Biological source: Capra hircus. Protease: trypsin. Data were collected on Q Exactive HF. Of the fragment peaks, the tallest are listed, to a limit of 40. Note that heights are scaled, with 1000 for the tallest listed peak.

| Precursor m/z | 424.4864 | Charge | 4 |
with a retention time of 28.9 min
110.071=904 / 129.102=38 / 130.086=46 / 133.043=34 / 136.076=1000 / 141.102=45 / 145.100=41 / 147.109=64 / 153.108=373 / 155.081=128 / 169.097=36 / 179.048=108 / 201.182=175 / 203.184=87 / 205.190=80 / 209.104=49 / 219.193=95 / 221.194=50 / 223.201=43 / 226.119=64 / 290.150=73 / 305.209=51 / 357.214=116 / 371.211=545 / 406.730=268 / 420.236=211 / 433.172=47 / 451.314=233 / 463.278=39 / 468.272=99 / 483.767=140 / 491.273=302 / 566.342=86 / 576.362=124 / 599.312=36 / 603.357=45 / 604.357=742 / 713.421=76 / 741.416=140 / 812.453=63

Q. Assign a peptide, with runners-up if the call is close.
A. [iTRAQ8plex]-DALHAPGYDK[iTRAQ8plex] (confident, 99%)

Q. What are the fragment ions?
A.
mz,ion
136.076,Imm-Y
110.071,Imm-H
604.357,b3
371.211,b4^2+
491.273,b2
406.730,b5^2+
451.314,y1
420.236,b1
483.767,b7^2+
741.416,b4
155.081,internal PG
576.362,a3
566.342,y2
713.421,a4
226.119,internal APG
812.453,b5
305.209,tag ion
209.104,internal HA
433.172,internal PGYD
141.102,internal AP-28
463.278,a2
169.097,internal AP

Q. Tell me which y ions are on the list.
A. y1 and y2.

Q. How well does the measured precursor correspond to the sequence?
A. Computed m/z 424.4885, giving -4.9 ppm error.

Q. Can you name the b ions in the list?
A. b1, b2, b3, b4, b5 and b7.

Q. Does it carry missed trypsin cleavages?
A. It has none.